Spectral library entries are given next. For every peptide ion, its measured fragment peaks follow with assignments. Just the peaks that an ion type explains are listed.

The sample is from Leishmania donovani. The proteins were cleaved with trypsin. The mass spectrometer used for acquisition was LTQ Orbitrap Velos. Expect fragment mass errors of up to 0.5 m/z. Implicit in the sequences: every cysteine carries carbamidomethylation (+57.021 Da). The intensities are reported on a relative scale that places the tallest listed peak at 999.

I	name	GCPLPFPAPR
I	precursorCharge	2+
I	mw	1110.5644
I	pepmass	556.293
ProductMz, abundance, assignment
684.49, 999, y6
894.55, 402, y8
428.21, 402, b4
218.07, 176, b2
400.28, 122, a4
440.30, 116, y4
201.06, 95, b2-NH3
672.38, 86, b6
175.06, 64, y1
797.49, 59, y7
Estimated probability: 99%

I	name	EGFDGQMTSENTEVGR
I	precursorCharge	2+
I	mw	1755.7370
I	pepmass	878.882
ProductMz, abundance, assignment
848.41, 999, b8-H2O
992.36, 634, y9
616.28, 632, b6-H2O
1123.56, 408, y10
891.44, 407, y8
747.34, 404, b7-H2O
675.41, 275, y6
804.37, 263, y7
1308.59, 237, y12
488.13, 225, b5-H2O
460.16, 186, y4
331.20, 151, y3
993.56, 141, y9 isotope
974.44, 113, y9-H2O
561.38, 89, y5
1065.44, 86, b10-NH3
449.09, 80, b4
787.30, 67, y7-NH3
1290.57, 66, y12-H2O
935.48, 65, b9-H2O
Estimated probability: 99%

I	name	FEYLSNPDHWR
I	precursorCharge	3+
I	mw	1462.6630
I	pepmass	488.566
ProductMz, abundance, assignment
249.10, 999, a2
277.08, 694, b2
1187.51, 380, y9
710.41, 109, y5
440.27, 91, b3
456.43, 65, y7^2+
175.07, 49, y1
512.90, 47, y8^2+
361.21, 39, y2
911.47, 32, y7
498.29, 29, y3
181.09, 22, y2^2+
Estimated probability: 99%

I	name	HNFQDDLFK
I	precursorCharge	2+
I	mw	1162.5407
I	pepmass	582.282
ProductMz, abundance, assignment
912.55, 999, y7
1026.55, 860, y8
757.28, 645, b6
407.25, 549, y3
252.01, 528, b2
522.29, 497, y4
1017.52, 452, b8
765.42, 438, y6
381.09, 401, b3-H2O
642.25, 380, b5
870.37, 344, b7
235.09, 277, b2-NH3
294.15, 264, y2
853.41, 251, b7-NH3
1000.44, 191, b8-NH3
637.35, 169, y5
1009.46, 128, y8-NH3
748.39, 119, y6-NH3
527.25, 115, b4
625.24, 101, b5-NH3
399.11, 90, b3
740.25, 84, b6-NH3
510.20, 83, b4-NH3
383.22, 80, y6^2+
619.35, 61, y5-H2O
Estimated probability: 99%

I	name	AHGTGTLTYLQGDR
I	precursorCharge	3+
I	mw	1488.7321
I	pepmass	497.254
ProductMz, abundance, assignment
588.32, 999, y5
347.09, 962, y3
475.15, 393, y4
175.12, 368, y1
458.20, 343, y4-NH3
457.16, 297, y4-H2O
751.48, 293, y6
739.41, 186, b8
638.28, 177, b7
902.38, 151, b9
476.34, 115, y4 isotope
721.37, 110, b8-H2O
852.36, 107, y7
367.21, 107, b4
572.33, 104, b11^2+
563.38, 103, b11-H2O^2+
209.06, 87, b2
272.16, 84, y2-H2O
525.26, 81, b6
290.26, 79, y2
Estimated probability: 99%